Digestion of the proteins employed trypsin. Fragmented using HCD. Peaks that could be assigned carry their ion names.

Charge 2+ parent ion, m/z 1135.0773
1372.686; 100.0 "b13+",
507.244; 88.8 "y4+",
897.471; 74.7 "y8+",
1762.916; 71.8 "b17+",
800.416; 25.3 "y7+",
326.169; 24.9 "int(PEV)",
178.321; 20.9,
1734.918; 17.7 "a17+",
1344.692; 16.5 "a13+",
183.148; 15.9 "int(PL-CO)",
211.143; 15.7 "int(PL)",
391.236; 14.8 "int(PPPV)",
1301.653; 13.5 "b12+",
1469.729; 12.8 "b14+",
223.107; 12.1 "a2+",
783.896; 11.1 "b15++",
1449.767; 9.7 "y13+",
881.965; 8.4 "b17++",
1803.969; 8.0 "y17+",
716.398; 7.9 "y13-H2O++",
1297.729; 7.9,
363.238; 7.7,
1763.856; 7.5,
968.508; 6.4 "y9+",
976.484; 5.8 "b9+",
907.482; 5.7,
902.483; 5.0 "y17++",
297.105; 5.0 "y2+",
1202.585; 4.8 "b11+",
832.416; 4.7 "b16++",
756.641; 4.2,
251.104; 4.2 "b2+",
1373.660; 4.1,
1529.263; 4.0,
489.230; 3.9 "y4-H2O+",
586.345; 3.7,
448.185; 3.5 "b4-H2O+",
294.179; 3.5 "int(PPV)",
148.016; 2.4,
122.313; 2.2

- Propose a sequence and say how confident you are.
  SYSQPSAVRPEVAPPPVPLDY (confidence 0.99)

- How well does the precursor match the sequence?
  From the calculated m/z, 1135.0786, an error of -1.1 ppm follows.